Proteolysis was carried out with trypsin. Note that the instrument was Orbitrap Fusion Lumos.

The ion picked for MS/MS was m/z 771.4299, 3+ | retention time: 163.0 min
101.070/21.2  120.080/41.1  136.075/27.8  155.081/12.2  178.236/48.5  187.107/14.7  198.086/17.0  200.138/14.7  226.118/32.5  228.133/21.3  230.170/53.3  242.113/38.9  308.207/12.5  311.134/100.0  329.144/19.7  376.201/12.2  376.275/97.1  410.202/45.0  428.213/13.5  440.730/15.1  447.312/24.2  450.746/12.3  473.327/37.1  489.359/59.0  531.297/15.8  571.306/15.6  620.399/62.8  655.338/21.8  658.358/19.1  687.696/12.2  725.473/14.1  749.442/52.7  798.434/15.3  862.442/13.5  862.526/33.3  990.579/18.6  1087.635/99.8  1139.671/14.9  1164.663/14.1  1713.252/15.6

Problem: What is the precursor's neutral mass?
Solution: That works out to 2311.268 Da: (m/z − 1.00728) × 3.

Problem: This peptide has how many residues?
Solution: Number of residues: 18.

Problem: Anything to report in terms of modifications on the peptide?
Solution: Yes. To be listed: acetylation on the N-terminus and a TMT 6/10/11-plex tag on K18.

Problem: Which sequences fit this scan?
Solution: (ac)-AQSVNITELNLPQLEMLK(tmt) (secure, 99%)

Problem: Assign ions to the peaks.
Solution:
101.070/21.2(imm Q)  120.080/41.1(?)  136.075/27.8(?)  155.081/12.2(?)  178.236/48.5(?)  187.107/14.7(int(SV))  198.086/17.0(?)  200.138/14.7(int(NI-CO))  226.118/32.5(int(PQ))  228.133/21.3(int(NI))  230.170/53.3(cleaved tag)  242.113/38.9(b2)  308.207/12.5(?)  311.134/100.0(b3-H2O)  329.144/19.7(b3)  376.201/12.2(?)  376.275/97.1(y1)  410.202/45.0(b4-H2O)  428.213/13.5(b4)  440.730/15.1(?)  447.312/24.2(?)  450.746/12.3(?)  473.327/37.1(?)  489.359/59.0(y2)  531.297/15.8(?)  571.306/15.6(?)  620.399/62.8(y3)  655.338/21.8(b6)  658.358/19.1(?)  687.696/12.2(?)  725.473/14.1(?)  749.442/52.7(y4)  798.434/15.3(?)  862.442/13.5(?)  862.526/33.3(y5)  990.579/18.6(y6)  1087.635/99.8(y7)  1139.671/14.9(?)  1164.663/14.1(?)  1713.252/15.6(?)

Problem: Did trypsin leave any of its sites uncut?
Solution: Missed sites: 0.

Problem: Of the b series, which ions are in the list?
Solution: b2, b3, b4 and b6.